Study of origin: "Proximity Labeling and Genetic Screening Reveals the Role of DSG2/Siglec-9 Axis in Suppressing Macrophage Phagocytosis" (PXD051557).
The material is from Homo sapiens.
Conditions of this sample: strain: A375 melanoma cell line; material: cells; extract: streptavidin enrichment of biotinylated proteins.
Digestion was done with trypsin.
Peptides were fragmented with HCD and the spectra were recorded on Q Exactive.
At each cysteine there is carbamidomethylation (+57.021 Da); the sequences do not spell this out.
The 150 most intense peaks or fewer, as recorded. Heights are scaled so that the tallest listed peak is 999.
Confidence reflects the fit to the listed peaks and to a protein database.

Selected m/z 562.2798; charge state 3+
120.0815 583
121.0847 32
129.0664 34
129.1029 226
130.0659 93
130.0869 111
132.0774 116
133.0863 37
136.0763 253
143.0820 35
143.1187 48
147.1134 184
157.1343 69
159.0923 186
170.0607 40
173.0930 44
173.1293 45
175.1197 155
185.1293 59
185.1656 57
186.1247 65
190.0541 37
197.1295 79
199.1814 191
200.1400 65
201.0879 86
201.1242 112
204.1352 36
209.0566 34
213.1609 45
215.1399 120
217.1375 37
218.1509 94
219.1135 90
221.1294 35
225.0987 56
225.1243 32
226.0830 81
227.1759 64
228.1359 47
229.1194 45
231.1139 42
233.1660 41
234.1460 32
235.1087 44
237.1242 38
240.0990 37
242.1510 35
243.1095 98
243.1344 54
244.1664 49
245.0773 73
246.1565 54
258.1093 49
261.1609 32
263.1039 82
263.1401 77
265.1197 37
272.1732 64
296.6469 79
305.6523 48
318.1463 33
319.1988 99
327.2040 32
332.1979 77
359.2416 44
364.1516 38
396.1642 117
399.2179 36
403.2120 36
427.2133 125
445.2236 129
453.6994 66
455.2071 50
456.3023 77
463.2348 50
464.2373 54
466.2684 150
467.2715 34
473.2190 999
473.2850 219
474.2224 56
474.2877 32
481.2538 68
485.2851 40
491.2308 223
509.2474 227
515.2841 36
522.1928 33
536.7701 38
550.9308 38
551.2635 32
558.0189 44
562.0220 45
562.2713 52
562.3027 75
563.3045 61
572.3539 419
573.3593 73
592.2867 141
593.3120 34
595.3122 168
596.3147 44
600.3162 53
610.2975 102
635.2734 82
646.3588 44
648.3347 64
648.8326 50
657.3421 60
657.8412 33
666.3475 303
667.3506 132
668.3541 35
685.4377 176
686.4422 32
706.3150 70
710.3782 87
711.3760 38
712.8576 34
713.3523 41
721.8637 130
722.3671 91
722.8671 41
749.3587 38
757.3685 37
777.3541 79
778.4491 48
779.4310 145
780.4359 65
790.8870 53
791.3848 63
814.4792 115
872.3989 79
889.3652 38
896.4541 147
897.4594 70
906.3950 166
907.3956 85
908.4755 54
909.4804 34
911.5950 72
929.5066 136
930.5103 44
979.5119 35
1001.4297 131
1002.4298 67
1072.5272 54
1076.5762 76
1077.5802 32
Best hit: unknown
Precursor neutral mass: 1683.818 Da